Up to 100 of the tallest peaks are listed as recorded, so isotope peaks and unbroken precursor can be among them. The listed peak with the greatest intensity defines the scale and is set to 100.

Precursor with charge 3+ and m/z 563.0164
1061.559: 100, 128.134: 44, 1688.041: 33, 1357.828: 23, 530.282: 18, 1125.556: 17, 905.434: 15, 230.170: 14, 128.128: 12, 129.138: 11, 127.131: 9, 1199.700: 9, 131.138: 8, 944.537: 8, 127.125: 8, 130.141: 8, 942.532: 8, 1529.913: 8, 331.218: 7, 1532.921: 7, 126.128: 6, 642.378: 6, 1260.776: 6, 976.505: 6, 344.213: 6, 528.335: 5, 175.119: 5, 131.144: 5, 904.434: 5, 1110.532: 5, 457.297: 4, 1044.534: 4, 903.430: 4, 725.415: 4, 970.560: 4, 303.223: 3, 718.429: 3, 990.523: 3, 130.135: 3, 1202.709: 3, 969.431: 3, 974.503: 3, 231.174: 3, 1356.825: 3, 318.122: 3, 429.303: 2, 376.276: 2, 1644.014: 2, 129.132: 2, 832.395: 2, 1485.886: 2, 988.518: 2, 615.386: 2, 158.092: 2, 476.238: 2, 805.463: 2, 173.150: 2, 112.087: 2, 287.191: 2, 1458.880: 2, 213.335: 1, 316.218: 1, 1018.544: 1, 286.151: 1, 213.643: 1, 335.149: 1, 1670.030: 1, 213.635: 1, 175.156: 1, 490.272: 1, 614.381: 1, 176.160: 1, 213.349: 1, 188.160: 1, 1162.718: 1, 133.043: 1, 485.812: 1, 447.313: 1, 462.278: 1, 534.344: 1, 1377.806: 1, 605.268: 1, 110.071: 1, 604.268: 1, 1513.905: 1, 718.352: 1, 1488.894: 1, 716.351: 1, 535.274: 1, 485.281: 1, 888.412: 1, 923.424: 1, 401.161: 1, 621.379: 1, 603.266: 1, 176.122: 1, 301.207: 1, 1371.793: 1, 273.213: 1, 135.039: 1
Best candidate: (tmt)-TPPK(tmt)SPSSAK(tmt)
Estimated probability: 90%
Other contenders: none in contention
Mods: a TMT 6/10/11-plex tag on the N-terminus, a TMT 6/10/11-plex tag on K4 and a TMT 6/10/11-plex tag on K10
Elemental formula: C67[13C]12H134N15[15N]3O21
Theoretical neutral mass: 1686.0285 Da
Precursor mass error: -0.6 ppm
Share of listed intensity explained: 30%
Bonds covered: 8 of 9
Taxon: Homo sapiens
Precursor neutral mass: 1686.027 Da
Residues the ladder does not order: none
What each peak is:
mz,ion
376.276,y1
447.313,y2
534.344,y3
621.379,y4
718.429,y5
805.463,y6
1162.718,y7
1356.825,y9
331.218,b1
429.303,y2-H2O
303.223,a1
230.170,cleaved tag
126.128,tag reporter
127.125,tag reporter
127.131,tag reporter
128.128,tag reporter
128.134,tag reporter
129.132,tag reporter
129.138,tag reporter
130.135,tag reporter
130.141,tag reporter
131.138,tag reporter
131.144,tag reporter
231.174,cleaved tag 13C

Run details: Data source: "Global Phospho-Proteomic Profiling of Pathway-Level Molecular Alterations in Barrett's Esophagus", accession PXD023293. Sampled organism(s): Homo sapiens. The sample: material: esophageal biopsy; multiplexed: Barrett's esophagus, paired adjacent normal and non-Barrett's control biopsies. Proteolytic enzyme: trypsin. Acquisition was done on Q Exactive HF-X. The peak lists were processed by MaxQuant, which moves fragments of known charge to their 1+ m/z.